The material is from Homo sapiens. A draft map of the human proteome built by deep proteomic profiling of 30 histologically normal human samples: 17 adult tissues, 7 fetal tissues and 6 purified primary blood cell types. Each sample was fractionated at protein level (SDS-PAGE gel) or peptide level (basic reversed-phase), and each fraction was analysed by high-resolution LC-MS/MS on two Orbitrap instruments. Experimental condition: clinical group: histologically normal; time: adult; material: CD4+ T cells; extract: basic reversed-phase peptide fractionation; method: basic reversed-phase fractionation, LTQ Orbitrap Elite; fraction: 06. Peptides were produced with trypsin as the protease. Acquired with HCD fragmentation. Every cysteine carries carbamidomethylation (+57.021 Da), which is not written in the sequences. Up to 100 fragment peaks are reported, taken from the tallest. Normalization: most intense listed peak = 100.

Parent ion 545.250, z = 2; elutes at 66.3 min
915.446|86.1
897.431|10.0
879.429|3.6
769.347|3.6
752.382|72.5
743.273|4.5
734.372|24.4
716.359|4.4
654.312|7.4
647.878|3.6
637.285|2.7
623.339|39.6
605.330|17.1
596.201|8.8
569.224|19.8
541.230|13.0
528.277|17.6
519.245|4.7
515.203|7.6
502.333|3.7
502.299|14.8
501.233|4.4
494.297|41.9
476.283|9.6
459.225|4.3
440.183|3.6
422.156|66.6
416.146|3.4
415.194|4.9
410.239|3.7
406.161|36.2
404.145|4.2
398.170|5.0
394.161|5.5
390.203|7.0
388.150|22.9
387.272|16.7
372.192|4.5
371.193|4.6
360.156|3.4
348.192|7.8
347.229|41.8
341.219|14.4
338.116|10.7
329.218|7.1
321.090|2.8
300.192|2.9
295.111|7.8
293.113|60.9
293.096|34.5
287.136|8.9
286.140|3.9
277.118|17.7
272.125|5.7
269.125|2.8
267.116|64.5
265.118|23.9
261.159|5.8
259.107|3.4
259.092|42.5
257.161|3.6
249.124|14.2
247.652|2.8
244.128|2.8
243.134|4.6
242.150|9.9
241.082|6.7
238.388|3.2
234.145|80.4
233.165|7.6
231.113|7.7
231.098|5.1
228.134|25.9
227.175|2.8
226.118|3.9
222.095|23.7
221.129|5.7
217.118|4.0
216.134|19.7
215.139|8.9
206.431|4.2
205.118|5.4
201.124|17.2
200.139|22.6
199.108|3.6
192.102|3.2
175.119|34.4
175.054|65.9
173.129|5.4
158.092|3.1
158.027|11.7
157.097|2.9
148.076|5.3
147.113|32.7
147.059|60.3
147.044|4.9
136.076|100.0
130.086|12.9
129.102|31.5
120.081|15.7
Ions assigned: immonium Y = 136.076 | y7 = 915.446 | y2 = 234.145 | y6 = 752.382 | int. YEE = 422.156 | b1 = 175.054 | int. YE = 293.113 | a1 = 147.059 | int. EE = 259.092 | y4 = 494.297 | y3 = 347.229 | y5 = 623.339 | int. EEF = 406.161 | y1 = 147.113 | y1-H2O = 129.102 | y6-H2O = 734.372 | int. YE-CO = 265.118 | int. EEF-H2O = 388.150 | int. YEEF = 569.224 | y2-H2O = 216.134 | int. EF = 277.118 | int. LS = 201.124 | y5-H2O = 605.330 | immonium F = 120.081 | int. EF-CO = 249.124 | y1-NH3 = 130.086 | b2 = 338.116 | y7-H2O = 897.431 | y4-H2O = 476.283 | b4 = 596.201 | int. FLS = 348.192 | int. FL-CO = 233.165 | y3-H2O = 329.218 | int. EFL = 390.203 | int. EE-H2O = 241.082 | int. FL = 261.159 | int. LS-CO = 173.129 | int. EE-CO = 231.098 | int. EEFL = 519.245 | int. EFL-H2O = 372.192 | b5 = 743.273 | int. YEE-H2O = 404.145 | y2-NH3 = 217.118 | int. EF-H2O = 259.107 | y4^2 = 247.652
Candidate: (+43.01)-MYEEFLSK
Confidence in the match: 99%
Modified residues: carbamylation on the N-terminus | Molecular formula: C49H72N10O16S | Monoisotopic mass: 1088.4848 Da | Bond coverage: 7 of 7 | Order not fixed by the main ion series: none